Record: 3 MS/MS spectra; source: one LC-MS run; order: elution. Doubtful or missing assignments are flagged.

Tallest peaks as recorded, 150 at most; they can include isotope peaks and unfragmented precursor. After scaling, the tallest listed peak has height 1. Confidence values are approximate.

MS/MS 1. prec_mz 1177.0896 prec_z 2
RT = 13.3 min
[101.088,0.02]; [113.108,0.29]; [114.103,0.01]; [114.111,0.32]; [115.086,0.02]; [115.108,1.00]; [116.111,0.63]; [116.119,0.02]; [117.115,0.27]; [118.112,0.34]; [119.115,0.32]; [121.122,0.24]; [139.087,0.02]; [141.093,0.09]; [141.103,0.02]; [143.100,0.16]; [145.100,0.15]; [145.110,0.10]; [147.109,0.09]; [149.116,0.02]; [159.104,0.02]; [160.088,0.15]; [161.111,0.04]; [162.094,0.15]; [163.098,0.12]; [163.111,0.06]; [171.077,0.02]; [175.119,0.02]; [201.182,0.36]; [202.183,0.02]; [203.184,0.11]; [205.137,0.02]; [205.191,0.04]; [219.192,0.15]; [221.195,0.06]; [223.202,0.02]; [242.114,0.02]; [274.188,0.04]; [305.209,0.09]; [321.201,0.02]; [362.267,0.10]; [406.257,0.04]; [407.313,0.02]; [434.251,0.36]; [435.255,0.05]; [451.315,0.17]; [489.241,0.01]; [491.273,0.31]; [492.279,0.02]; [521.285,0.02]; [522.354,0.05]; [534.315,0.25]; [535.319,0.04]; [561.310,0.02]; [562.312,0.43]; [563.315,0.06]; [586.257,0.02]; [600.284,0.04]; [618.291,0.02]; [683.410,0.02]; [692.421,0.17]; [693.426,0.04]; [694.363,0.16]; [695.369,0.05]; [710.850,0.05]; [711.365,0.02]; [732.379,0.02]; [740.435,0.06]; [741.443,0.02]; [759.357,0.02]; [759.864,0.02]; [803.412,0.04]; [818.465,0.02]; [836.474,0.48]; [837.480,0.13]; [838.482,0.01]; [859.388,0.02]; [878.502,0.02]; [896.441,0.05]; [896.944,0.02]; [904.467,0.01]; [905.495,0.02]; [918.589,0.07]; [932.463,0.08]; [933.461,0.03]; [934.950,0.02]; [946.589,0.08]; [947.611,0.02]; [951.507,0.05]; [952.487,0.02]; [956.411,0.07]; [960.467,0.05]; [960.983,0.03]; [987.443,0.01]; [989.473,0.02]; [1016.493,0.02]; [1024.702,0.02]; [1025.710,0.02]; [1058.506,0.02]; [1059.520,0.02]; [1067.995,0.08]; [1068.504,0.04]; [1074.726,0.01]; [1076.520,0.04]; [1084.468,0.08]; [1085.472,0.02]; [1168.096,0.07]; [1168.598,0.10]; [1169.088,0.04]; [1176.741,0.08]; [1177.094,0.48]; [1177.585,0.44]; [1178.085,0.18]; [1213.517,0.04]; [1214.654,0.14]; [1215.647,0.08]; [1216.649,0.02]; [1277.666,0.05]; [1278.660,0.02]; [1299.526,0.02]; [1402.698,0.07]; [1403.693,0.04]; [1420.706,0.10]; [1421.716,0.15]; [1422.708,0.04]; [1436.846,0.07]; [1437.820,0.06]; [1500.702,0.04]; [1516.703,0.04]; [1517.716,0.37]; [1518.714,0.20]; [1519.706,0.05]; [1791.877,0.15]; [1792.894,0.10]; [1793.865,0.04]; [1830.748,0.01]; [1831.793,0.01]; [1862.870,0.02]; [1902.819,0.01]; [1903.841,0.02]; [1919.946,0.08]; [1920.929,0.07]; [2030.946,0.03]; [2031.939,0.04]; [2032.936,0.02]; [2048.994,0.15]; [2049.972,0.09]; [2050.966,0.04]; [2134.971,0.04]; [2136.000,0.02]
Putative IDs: {"[iTRAQ8plex]-EGAP[Oxidation]GAEGSP[Oxidation]GRDGSP[Oxidation]GAK[iTRAQ8plex]": "75%"}
Annotation:
reporter ion	113.108
reporter ion	114.103
reporter ion	114.111
reporter ion	115.108
reporter ion	116.111
reporter ion	116.119
reporter ion	117.115
reporter ion	118.112
reporter ion	119.115
reporter ion	121.122
internal P[Oxidation]G	171.077
internal GAP[Oxidation]	242.114
tag ion	305.209
a1	406.257
b1	434.251
b1+i	435.255
y1	451.315
b2	491.273
b2+i	492.279
y2	522.354
a3	534.315
a3+i	535.319
b3	562.312
b3+i	563.315
internal P[Oxidation]GRDGS	586.257
y4	692.421
y4+i	693.426
y12^2	711.365
b5	732.379
b13^2	759.357
b13^2+i	759.864
b6	803.412
y6-18	818.465
y6	836.474
y6+i	837.480
y6+2i	838.482
y16^2	896.441
y16^2+i	896.944
a7	904.467
b7	932.463
b7+i	933.461
y7	951.507
y18^2	960.467
b8	989.473
b9-18	1058.506
b9	1076.520
precursor-18^2	1168.096
precursor-18^2+i	1168.598
precursor^2	1177.094
y10	1277.666
y10+i	1278.660
b12	1402.698
b12+i	1403.693
y12	1421.716
y12+i	1422.708
b13-17	1500.702
b13	1517.716
b13+i	1518.714
b13+2i	1519.706
y16	1791.877
y16+i	1792.894
b17	1831.793
y17	1862.870
y18	1919.946

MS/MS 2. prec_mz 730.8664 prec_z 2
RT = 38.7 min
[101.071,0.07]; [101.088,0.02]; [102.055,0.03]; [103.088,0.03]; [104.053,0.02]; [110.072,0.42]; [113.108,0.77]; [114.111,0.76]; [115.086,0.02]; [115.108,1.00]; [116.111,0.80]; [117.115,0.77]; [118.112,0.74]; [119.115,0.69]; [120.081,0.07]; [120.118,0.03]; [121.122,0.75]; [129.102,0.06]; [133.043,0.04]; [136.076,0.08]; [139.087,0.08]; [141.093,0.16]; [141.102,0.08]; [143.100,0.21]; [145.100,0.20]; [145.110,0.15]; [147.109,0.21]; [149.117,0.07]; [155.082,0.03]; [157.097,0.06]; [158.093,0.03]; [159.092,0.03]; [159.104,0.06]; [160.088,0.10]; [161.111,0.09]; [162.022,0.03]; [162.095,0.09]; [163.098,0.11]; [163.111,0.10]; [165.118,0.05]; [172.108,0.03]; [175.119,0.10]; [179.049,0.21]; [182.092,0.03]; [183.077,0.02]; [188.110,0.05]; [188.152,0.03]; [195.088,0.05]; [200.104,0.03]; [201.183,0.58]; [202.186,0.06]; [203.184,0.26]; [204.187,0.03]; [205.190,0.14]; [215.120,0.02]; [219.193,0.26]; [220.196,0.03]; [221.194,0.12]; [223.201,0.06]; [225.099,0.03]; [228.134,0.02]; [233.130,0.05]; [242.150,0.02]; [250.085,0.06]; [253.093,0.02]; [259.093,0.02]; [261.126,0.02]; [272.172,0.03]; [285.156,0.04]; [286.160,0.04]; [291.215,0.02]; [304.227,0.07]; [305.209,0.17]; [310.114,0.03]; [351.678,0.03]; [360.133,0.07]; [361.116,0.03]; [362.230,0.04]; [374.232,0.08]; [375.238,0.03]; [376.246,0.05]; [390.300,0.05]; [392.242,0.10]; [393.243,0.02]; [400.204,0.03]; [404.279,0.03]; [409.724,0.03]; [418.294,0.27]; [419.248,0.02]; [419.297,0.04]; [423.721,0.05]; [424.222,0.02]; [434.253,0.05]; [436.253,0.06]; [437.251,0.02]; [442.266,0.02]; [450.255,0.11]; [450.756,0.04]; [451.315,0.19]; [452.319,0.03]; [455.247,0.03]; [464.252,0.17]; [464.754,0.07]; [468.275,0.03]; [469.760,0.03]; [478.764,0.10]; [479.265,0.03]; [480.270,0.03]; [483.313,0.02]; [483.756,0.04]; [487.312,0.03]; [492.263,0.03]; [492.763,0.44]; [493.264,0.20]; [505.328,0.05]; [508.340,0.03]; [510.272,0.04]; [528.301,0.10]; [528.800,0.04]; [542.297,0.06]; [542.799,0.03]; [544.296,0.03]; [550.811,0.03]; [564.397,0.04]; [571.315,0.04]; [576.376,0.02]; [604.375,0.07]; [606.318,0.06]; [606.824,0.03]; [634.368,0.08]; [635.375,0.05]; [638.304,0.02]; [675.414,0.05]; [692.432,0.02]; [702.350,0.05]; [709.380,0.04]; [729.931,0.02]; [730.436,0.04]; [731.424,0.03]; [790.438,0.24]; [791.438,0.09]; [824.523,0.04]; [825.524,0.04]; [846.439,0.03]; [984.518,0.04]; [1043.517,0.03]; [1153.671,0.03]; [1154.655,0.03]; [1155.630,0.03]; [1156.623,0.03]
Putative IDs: {"[iTRAQ8plex]-LWADHGVQAC[Carbamidomethyl]": "99%"}
Elemental formula: C57[13C]7H97N18[15N]O18S; Share of listed intensity explained: 57%; Stretches of unproven order: none
Annotation:
Imm-Q	101.071
Imm-H	110.072
reporter ion	113.108
reporter ion	114.111
reporter ion	115.108
reporter ion	116.111
reporter ion	117.115
reporter ion	118.112
reporter ion	119.115
reporter ion	120.118
reporter ion	121.122
Imm-C(cam)	133.043
Imm-W	159.092
y1	179.049
y2	250.085
internal GVQ	285.156
internal DHG	310.114
y3-18	360.133
y3-17	361.116
a1	390.300
b1	418.294
b1+i	419.297
b5-18^2	455.247
b5^2	464.252
b5^2+i	464.754
b6-18^2	483.756
b6^2	492.763
b6^2+i	493.264
b7^2	542.297
b7^2+i	542.799
a2	576.376
b2	604.375
b3	675.414
b4	790.438
b4+i	791.438
b6	984.518

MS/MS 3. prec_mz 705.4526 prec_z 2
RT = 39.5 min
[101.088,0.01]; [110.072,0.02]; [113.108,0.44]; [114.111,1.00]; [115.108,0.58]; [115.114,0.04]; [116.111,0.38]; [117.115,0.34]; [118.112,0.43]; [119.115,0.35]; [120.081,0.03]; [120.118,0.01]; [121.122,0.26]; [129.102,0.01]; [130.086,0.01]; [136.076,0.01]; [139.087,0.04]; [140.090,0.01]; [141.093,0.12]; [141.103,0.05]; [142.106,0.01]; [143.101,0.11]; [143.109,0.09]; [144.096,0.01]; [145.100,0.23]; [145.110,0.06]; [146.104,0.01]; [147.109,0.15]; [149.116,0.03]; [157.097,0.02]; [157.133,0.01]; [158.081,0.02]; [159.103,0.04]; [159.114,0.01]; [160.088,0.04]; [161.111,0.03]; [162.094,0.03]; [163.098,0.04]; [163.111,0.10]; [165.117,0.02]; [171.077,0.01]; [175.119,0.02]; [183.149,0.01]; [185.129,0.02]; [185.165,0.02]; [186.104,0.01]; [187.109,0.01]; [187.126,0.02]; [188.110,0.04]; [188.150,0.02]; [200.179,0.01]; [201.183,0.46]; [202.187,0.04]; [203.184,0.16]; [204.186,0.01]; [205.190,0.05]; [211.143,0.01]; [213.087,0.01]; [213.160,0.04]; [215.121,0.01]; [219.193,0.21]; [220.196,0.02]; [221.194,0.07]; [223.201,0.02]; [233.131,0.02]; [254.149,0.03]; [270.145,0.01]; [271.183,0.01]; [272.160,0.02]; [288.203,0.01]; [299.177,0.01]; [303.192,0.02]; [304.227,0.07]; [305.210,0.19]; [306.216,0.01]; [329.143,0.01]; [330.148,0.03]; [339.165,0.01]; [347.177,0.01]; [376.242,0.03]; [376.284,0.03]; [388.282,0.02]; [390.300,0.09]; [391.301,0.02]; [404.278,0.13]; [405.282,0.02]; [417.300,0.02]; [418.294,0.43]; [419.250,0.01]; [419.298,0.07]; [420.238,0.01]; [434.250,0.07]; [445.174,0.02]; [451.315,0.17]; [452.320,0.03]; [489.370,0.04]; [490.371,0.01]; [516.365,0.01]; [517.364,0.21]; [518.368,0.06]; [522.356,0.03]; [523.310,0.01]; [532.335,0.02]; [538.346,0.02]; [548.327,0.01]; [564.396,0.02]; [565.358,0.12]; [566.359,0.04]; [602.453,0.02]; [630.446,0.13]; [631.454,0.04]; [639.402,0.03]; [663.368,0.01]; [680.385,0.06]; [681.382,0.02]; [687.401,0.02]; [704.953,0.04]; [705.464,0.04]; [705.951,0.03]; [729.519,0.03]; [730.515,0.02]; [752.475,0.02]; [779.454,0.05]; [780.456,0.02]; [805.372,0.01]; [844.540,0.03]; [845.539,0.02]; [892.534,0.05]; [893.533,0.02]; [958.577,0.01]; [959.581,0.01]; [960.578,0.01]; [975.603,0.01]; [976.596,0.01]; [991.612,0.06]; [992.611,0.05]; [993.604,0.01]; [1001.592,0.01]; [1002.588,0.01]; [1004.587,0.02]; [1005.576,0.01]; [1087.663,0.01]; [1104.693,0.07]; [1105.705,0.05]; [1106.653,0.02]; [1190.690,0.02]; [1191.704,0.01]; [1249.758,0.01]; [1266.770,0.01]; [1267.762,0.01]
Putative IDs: {"[iTRAQ8plex]-IVLVDNK[iTRAQ8plex] with an M+1 precursor": "99%"}
Elemental formula: C50[13C]14H113N15[15N]2O17; Share of listed intensity explained: 62%; Stretches of unproven order: none
Annotation:
reporter ion	113.108
reporter ion	114.111
reporter ion	115.108
reporter ion	115.114
reporter ion	116.111
reporter ion	117.115
reporter ion	118.112
reporter ion	119.115
reporter ion	120.118
reporter ion	121.122
tag ion	305.210
tag ion+i	306.216
internal VDN	329.143
a1	390.300
a1+i	391.301
b1	418.294
b1+i	419.298
y1	451.315
y1+i	452.320
a2	489.370
a2+i	490.371
b2	517.364
b2+i	518.368
y2-17	548.327
y2	565.358
y2+i	566.359
a3	602.453
b3	630.446
b3+i	631.454
y3	680.385
precursor^2	704.953
b4	729.519
y4	779.454
y4+i	780.456
b5	844.540
b5+i	845.539
y5	892.534
y5+i	893.533
b6	958.577
b6+i	959.581
b6+2i	960.578
y6	991.612
y6+i	992.611

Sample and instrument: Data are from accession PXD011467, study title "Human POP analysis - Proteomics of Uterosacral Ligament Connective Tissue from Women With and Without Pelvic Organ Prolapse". Biological source: Homo sapiens. Tissue ground in liquid nitrogen, extracted in SDS/DTT/Tris buffer at 95 °C with sonication, tryptic digestion, iTRAQ labelling, LC-MS/MS on a Q Exactive. Experimental condition: material: uterosacral ligament connective tissue. For digestion, trypsin was used. Instrument = Q Exactive.